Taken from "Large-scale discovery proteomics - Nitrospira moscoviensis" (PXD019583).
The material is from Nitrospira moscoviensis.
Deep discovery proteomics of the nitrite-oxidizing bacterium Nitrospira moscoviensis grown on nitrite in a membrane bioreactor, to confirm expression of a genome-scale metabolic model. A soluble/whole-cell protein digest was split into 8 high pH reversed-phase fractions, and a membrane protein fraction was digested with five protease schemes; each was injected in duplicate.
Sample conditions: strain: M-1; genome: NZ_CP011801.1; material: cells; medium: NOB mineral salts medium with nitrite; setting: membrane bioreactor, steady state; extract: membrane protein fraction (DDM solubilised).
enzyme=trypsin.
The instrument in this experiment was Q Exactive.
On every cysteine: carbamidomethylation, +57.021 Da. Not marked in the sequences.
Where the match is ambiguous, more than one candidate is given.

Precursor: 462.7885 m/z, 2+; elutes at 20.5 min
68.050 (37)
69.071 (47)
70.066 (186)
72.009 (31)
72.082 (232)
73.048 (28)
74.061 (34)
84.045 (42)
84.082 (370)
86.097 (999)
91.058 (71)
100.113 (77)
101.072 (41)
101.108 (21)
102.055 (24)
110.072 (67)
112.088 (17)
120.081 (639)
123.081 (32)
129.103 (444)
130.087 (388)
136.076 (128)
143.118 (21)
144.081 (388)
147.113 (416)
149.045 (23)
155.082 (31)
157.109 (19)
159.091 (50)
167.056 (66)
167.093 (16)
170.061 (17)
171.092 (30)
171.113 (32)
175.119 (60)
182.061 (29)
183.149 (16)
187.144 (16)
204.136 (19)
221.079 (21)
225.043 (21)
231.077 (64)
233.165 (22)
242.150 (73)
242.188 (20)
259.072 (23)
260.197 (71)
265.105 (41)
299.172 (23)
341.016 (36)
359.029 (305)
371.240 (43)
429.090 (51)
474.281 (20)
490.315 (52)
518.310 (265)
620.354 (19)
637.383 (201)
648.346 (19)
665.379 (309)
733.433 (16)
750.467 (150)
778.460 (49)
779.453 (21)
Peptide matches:
1. RLTFFIK, probability 0.90
Calculated monoisotopic mass: 923.5593 Da
Precursor mass error: +3.4 ppm
Intensity explained: 63%
Backbone bonds with an ion: 4 of 6
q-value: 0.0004
Organism: Nitrospira moscoviensis
Precursor neutral mass: 923.562 Da
Stretches of unproven order: R1-T3
Peak annotations: y1 = 147.113 | y2 = 260.197 | b3 = 371.240 | b4 = 518.310 | b5 = 665.379 | b6 = 778.460 | y1-H2O = 129.103 | y1-NH3 = 130.087 | y2-H2O = 242.188 | b5-NH3 = 648.346 | a4 = 490.315 | a5 = 637.383 | a6 = 750.467 | immonium T = 74.061 | immonium K-NH3 = 84.082 | immonium L/I = 86.097 | immonium K = 101.108 | immonium R-NH3 = 112.088 | immonium F = 120.081